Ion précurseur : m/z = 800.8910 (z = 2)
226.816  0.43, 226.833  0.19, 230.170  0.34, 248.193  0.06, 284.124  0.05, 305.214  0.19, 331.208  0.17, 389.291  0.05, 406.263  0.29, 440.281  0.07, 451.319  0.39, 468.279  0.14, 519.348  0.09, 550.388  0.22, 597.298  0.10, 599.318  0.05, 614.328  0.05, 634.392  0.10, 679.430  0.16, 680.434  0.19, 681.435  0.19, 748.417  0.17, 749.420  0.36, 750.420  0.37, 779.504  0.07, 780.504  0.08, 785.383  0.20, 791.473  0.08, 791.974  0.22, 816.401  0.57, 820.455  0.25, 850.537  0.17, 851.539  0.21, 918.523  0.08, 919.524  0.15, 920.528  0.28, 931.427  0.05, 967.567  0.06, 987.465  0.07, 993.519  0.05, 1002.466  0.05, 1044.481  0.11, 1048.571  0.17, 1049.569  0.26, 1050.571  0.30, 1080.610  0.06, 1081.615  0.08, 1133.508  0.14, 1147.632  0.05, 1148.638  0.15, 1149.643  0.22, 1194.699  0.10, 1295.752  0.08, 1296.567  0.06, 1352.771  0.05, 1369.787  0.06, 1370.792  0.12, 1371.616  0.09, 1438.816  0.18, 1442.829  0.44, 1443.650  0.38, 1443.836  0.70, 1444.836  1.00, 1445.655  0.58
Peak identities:
  331.208 y3
  614.328 y6
  816.401 y8
  931.427 y9
  1002.466 y10
  1133.508 y11
  468.279 b1
  599.318 b2
  785.383 b4
  987.465 b6
  1044.481 b7
  597.298 y6-17
  440.281 a1
  305.214 tag ion
Leading candidate: [+304.2071]-YMAN[+0.9840]AMGPEGVR, probability 0.85; else another sequence or form, probability 0.15
Mods: a TMTpro tag on the N-terminus and deamidation on N4; Calculated mass: 1599.7710 Da; Error: -2.2 ppm; Intensity explained: 16%; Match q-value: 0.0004

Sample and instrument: Protease used: trypsin. Which instrument? Orbitrap Fusion Lumos.